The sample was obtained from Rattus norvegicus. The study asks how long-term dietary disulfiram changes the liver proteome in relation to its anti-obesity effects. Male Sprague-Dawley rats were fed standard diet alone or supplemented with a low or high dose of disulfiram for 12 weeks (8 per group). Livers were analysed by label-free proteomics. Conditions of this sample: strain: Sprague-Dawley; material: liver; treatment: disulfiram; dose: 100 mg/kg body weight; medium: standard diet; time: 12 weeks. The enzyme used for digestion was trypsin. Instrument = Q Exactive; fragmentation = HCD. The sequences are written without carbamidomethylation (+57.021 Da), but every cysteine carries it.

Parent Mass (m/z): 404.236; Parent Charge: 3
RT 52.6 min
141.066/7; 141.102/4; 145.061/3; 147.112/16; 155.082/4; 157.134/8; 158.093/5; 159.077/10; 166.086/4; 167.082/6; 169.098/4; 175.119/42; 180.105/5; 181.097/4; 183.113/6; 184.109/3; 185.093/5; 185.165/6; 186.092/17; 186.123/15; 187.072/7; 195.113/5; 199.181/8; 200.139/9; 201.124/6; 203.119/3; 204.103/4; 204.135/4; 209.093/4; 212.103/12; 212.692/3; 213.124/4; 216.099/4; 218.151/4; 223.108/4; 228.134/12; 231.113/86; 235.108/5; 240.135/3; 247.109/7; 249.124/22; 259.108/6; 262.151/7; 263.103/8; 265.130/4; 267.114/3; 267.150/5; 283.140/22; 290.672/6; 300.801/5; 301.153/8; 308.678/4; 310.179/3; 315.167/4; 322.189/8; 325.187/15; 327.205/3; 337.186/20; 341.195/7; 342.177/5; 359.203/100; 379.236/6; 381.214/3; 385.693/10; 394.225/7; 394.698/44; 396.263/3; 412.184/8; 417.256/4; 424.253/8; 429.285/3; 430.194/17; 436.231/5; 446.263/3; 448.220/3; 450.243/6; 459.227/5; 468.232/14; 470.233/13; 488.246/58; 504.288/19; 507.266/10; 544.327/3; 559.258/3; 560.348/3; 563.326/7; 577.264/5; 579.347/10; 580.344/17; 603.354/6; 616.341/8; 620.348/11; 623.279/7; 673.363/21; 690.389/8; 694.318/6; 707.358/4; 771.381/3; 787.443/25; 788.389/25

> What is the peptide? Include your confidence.
PNLVPSVSNKR - 0.99

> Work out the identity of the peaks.
175.12 y1
787.44 y7
673.36 y6-NH3
337.19 y6-NH3 2+
504.29 y4
325.19 b3
212.10 b2
690.39 y6
424.25 b4
394.23 y7 2+
603.35 y5
158.09 y1-NH3
417.26 y3
184.11 a2
396.26 a4

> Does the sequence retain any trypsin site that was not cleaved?
1, located after K10.

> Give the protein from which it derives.
Cytochrome c oxidase subunit 5B, mitochondrial (Cox5b, P12075), residues 77 to 87.

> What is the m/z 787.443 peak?
Identity of m/z 787.443: y7 - the last 7 residues (PSVSNKR), charge 1+.